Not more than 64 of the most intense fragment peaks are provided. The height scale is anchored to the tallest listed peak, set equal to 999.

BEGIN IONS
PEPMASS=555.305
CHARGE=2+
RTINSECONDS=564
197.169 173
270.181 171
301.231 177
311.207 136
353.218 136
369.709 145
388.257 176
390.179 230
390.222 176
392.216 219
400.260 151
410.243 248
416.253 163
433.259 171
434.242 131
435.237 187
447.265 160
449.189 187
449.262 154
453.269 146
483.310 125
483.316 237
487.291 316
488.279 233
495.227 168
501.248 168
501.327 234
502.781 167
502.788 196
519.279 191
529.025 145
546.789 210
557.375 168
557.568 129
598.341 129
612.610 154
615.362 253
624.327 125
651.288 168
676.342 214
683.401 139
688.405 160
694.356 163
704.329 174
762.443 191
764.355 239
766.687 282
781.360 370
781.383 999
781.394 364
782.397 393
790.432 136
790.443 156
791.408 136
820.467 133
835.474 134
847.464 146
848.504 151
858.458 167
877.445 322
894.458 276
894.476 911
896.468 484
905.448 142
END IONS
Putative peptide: SKLSAKFGGQS, very strong
Formula: C48H80N14O16 | Intensity explained: 37% | Species: Mus musculus
Peak assignments:
  301.231 a3
  311.207 b3-H2O
  388.257 a4
  390.179 int(FGGQ)
  400.260 int(KLSA)
  410.243 b8²⁺
  416.253 b4
  434.242 int(SAKF)
  487.291 b5
  495.227 y5
  502.781 b10²⁺
  546.789 prec-NH3²⁺
  676.342 y7-H2O
  694.356 y7
  764.355 y8-NH3
  781.383 y8
  877.445 y9-NH3
  894.476 y9

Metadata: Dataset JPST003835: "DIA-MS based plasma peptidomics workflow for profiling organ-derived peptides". Source organism: Mus musculus. Experimental condition: material: liver; extract: endogenous peptide extract. Protease treatment was omitted before the peptides were measured. Measurements were performed with timsTOF HT as the instrument.